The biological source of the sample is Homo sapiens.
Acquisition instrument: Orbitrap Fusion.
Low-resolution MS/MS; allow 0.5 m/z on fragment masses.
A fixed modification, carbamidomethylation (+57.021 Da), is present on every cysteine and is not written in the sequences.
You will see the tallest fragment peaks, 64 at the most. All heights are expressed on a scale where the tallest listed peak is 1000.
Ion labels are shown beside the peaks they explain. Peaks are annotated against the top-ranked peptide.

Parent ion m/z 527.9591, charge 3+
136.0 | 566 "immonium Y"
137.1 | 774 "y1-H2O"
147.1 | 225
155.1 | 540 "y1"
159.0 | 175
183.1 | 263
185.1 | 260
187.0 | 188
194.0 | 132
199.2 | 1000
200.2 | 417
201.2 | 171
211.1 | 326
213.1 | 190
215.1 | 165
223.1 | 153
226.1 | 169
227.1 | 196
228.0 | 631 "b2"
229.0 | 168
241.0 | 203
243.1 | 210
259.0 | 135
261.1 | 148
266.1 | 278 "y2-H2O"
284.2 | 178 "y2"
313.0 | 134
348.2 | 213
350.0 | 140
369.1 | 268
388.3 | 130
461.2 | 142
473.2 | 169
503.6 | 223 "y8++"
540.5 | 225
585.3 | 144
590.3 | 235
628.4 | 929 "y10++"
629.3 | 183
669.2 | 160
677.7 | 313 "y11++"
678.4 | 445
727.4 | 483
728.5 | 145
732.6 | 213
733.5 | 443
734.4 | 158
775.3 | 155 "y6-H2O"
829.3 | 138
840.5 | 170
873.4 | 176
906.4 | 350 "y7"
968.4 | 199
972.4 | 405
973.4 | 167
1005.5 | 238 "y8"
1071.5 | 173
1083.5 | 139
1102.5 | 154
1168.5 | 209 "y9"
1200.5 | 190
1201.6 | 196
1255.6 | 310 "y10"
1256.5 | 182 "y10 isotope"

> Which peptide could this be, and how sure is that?
VQVSYVIR[+10.0083]DEVEK[+8.0142]
Certainty: very strong
Close rivals: n/a

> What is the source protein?
WD repeat-containing protein 48 (WDR48, Q8TAF3), residues 15 to 27.